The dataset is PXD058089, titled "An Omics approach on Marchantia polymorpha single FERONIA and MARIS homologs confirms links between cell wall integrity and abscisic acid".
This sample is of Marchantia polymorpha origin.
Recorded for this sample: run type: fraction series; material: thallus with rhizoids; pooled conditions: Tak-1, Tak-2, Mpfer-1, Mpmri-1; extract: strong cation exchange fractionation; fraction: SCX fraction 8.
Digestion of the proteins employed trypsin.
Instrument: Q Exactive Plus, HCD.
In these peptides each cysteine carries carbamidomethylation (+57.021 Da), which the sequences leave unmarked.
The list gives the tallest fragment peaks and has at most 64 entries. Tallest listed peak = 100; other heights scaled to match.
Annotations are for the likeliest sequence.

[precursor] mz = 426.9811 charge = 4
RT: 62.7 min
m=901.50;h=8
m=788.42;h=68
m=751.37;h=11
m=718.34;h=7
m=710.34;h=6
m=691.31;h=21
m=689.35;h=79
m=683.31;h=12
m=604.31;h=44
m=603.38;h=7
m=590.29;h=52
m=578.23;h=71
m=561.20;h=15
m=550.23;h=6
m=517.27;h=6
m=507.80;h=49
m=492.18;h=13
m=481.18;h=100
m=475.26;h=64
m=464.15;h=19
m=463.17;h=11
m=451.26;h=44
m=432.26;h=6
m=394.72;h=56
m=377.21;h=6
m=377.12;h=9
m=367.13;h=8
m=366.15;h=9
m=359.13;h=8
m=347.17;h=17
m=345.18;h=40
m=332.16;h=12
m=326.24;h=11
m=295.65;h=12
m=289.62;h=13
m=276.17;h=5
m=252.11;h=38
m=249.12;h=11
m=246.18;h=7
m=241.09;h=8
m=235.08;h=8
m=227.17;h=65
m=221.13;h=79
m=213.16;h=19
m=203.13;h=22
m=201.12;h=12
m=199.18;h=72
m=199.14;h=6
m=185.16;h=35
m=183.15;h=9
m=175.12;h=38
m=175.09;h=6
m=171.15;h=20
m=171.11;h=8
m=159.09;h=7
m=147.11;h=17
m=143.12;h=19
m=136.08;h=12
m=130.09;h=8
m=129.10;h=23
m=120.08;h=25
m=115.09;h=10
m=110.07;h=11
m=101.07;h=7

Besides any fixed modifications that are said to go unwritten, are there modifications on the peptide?
The answer is no.

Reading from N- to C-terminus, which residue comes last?
Arginine [R].

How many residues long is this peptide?
15 residues.

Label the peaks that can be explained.
  110.07 imm(H)
  159.09 y4 3+
  171.15 internal VV-CO
  175.12 y1
  185.16 internal LV-CO
  199.14 internal VV
  199.18 internal IL-CO
  213.16 internal LV
  227.17 internal IL
  235.08 b2-NH3
  241.09 b4 2+
  252.11 b2
  289.62 b5 2+
  295.65 y5 2+
  326.24 internal LLV
  345.18 y6 2+
  347.17 y3
  366.15 b3
  367.13 internal HND
  394.72 y7 2+
  451.26 y8 2+
  463.17 b4-H2O
  464.15 b4-NH3
  475.26 y4
  481.18 b4
  507.80 y9 2+
  550.23 a5
  561.20 b5-NH3
  578.23 b5
  590.29 y5
  689.35 y6
  691.31 b6
  788.42 y7
  901.50 y8

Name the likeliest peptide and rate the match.
NHNDPILLVVDKGDR
P(correct): 0.99